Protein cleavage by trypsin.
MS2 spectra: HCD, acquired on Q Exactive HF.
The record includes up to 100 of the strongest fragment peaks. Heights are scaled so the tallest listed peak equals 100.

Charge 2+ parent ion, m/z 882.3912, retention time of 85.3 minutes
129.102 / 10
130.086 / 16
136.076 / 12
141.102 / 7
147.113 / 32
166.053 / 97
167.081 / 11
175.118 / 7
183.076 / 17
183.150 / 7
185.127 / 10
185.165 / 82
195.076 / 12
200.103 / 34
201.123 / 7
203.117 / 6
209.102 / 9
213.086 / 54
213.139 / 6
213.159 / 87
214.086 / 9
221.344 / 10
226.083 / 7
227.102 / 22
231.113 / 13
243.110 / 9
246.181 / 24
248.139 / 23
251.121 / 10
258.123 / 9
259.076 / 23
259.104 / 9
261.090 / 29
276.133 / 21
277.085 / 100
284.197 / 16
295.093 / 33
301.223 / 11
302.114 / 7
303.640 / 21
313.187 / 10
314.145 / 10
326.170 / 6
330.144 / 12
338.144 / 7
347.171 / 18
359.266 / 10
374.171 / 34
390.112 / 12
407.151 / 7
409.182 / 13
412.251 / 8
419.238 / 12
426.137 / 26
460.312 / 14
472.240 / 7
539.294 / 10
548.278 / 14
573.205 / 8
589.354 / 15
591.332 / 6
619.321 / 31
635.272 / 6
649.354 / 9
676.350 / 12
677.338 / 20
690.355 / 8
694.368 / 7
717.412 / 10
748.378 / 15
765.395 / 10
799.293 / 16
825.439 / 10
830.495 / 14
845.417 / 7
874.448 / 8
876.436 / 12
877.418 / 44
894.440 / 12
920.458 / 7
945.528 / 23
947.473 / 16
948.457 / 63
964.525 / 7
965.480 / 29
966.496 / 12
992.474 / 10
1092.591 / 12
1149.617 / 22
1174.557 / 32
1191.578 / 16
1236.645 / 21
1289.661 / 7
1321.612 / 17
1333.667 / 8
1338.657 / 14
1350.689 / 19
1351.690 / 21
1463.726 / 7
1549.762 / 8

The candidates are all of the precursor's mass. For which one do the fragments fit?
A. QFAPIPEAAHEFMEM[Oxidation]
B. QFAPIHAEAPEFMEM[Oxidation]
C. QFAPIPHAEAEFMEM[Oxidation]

Option B: QFAPIHAEAPEFMEM[Oxidation].

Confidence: secure
Fragment ions: 166.05 [y1]; 248.14 [a2]; 258.12 [b2-H2O]; 259.10 [b2-NH3]; 276.13 [b2]; 277.09 [y2-H2O]; 295.09 [y2]; 330.14 [b3-NH3]; 338.14 [int(HAE)]; 347.17 [b3]; 374.17 [int(PEF)]; 409.18 [int(HAEA)]; 419.24 [int(APIH)]; 426.14 [y3]; 539.29 [b5-H2O]; 548.28 [int(PIHAE)]; 573.21 [y4]; 619.32 [int(PIHAEA)]; 676.35 [b6-H2O]; 677.34 [b6-NH3]; 694.37 [b6]; 748.38 [b7-NH3]; 765.40 [b7]; 799.29 [y6]; 876.44 [b8-H2O]; 877.42 [b8-NH3]; 894.44 [b8]; 947.47 [b9-H2O]; 948.46 [b9-NH3]; 965.48 [b9]; 1174.56 [b11-NH3]; 1191.58 [b11]; 1321.61 [b12-NH3]; 1338.66 [b12]